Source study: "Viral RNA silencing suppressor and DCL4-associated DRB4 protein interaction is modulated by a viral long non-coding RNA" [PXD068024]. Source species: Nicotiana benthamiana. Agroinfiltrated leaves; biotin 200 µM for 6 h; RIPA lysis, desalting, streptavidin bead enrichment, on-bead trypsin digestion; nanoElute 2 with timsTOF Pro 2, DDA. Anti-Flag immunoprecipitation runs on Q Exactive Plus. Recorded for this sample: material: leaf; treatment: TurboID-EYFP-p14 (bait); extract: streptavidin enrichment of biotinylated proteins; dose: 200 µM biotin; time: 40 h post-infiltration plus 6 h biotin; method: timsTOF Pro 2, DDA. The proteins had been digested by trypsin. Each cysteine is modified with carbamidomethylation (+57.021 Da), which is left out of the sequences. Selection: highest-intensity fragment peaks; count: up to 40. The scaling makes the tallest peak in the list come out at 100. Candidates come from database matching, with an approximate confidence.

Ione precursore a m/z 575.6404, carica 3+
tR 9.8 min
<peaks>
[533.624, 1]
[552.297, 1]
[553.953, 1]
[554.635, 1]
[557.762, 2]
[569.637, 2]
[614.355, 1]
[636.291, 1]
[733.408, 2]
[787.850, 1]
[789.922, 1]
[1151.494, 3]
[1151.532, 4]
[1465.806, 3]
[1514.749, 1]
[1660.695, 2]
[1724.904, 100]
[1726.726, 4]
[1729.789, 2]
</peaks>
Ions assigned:
614.355 y11^2
1465.806 y13
733.408 y13^2
789.922 b15^2
569.637 precursor-H2O^3
1724.904 precursor
What it could be:
* AGMTHIVRDVEKPGSK: 60%
* other: 40%
Measured neutral mass: 1723.899 Da